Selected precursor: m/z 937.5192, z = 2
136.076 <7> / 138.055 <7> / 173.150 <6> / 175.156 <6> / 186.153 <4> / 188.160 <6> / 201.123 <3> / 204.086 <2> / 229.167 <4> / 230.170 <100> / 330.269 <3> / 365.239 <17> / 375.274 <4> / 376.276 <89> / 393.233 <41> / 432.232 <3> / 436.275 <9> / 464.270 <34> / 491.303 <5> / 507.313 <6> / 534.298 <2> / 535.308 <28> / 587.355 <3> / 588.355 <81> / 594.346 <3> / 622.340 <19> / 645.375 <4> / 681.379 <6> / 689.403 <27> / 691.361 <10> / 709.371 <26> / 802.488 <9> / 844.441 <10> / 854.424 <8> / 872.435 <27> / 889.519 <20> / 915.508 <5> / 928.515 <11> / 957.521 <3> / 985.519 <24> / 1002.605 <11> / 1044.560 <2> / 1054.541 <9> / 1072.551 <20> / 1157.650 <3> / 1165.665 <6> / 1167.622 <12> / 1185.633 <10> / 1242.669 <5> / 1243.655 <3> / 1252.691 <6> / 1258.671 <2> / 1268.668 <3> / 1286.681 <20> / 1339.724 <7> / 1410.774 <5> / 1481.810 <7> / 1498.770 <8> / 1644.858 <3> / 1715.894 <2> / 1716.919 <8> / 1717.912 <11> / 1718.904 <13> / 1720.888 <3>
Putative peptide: [TMT6plex]-YAASSYLSLTPDK[TMT6plex]
Confidence: 0.99
Modifications: a TMT 6/10/11-plex tag on the N-terminus and a TMT 6/10/11-plex tag on K13
Formula: C80[13C]8H138N16[15N]2O26
Calculated mass: 1873.0239 Da
Error: -0.0 ppm
Explained intensity: 87%
Bonds covered: 12 of 12
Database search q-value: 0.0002
Stretches of unproven order: none
Fragment assignments: imm(Y) at 136.076, int(LS) at 201.123, intact tag at 230.170, a1 at 365.239, y1 at 376.276, b1 at 393.233, a2 at 436.275, b2 at 464.270, y2 at 491.303, a3 at 507.313, b3 at 535.308, y3 at 588.355, a4 at 594.346, b4 at 622.340, a5 at 681.379, y4 at 689.403, b5-H2O at 691.361, b5 at 709.371, y5 at 802.488, a6 at 844.441, b6-H2O at 854.424, b6 at 872.435, y6 at 889.519, precursor-H2O^2 at 928.515, a7 at 957.521, b7 at 985.519, y7 at 1002.605, a8 at 1044.560, b8-H2O at 1054.541, b8 at 1072.551, y8 at 1165.665, b9-H2O at 1167.622, b9 at 1185.633, y9 at 1252.691, b10-H2O at 1268.668, b10 at 1286.681, y10 at 1339.724, y11 at 1410.774, y12 at 1481.810, b12 at 1498.770

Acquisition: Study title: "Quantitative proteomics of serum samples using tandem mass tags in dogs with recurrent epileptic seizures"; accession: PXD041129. Species sampled: Canis lupus. Recorded for this sample: material: serum. Protein cleavage by trypsin. Data were collected on Q Exactive.